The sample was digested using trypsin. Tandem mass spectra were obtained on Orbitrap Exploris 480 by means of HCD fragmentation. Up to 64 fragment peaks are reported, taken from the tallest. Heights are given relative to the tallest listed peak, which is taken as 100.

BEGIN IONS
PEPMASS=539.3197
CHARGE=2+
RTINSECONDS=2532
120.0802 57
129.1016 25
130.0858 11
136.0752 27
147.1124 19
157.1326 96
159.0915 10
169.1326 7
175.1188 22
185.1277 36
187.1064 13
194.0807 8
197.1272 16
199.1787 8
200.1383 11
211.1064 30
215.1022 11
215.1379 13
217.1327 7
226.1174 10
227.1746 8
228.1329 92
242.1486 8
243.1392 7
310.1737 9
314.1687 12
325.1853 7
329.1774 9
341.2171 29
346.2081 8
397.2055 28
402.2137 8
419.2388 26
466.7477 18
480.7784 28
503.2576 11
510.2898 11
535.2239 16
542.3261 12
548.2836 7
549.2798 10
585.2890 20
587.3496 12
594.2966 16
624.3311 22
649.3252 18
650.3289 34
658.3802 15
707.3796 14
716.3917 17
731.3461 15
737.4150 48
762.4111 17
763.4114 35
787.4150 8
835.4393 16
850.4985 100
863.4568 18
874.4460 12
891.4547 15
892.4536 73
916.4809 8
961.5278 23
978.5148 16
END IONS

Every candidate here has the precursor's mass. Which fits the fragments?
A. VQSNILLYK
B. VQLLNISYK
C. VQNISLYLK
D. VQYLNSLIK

Candidate B: VQLLNISYK.

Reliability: high, 99%
Fragment matches: y1 at 147.1124, y2 at 310.1737, y3 at 397.2055, y4 at 510.2898, y5 at 624.3311, y6 at 737.4150, y7 at 850.4985, b2 at 228.1329, b3 at 341.2171, y1-H2O at 129.1016, y1-NH3 at 130.0858, y8-NH3 at 961.5278, y8-H2O++ at 480.7784, b2-NH3 at 211.1064, a2 at 200.1383, Imm-Y at 136.0752